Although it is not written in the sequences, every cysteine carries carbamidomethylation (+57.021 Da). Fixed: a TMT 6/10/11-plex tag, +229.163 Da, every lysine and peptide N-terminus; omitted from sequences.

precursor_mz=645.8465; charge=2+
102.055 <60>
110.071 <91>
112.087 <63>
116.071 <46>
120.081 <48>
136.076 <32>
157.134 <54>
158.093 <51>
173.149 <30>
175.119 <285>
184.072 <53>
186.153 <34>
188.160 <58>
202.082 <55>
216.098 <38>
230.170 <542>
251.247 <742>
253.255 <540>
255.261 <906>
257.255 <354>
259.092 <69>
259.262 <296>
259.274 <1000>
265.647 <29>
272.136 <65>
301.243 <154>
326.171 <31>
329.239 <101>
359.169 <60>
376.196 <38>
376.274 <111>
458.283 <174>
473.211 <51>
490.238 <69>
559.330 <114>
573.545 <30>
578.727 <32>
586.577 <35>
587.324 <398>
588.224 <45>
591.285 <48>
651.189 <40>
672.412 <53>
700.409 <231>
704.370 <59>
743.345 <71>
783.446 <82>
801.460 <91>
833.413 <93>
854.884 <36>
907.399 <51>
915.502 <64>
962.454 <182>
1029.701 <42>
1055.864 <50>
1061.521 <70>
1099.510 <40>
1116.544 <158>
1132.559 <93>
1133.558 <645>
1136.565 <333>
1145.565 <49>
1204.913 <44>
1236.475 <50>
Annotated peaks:
- 175.119: y1
- 376.196: y3
- 490.238: y4
- 591.285: y5
- 704.370: y6
- 833.413: y7
- 962.454: y8
- 329.239: b1
- 458.283: b2
- 587.324: b3
- 700.409: b4
- 801.460: b5
- 915.502: b6
- 158.093: y1-NH3
- 272.136: y2-NH3
- 359.169: y3-NH3
- 473.211: y4-NH3
- 783.446: b5-H2O
- 301.243: a1
- 559.330: a3
- 672.412: a4
- 102.055: imm(E)
- 112.087: imm(R-NH3)
- 230.170: tag ion
Proposed sequence: VEELTNSNR (prob. 0.99)
PTMs: only the fixed ones
Monoisotopic mass: 1289.6778 Da
Precursor mass error: +0.5 ppm
Explained intensity: 32%
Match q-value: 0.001
Protein's organism: Mytilus galloprovincialis
Measured neutral mass: 1289.678 Da
Stretches of unproven order: S7-N8

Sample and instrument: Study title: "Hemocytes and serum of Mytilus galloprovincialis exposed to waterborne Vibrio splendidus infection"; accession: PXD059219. Sample species: Mytilus galloprovincialis. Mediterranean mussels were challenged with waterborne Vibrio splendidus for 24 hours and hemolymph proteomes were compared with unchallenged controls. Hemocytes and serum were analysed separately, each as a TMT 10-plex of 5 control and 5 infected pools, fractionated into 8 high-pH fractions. Experimental condition: run type: fraction series; material: hemocytes; tmt mix: 5 control and 5 Vibrio splendidus infected pools; fraction: high pH fraction 3. Proteolysis was carried out with trypsin. Run on LTQ Orbitrap Elite.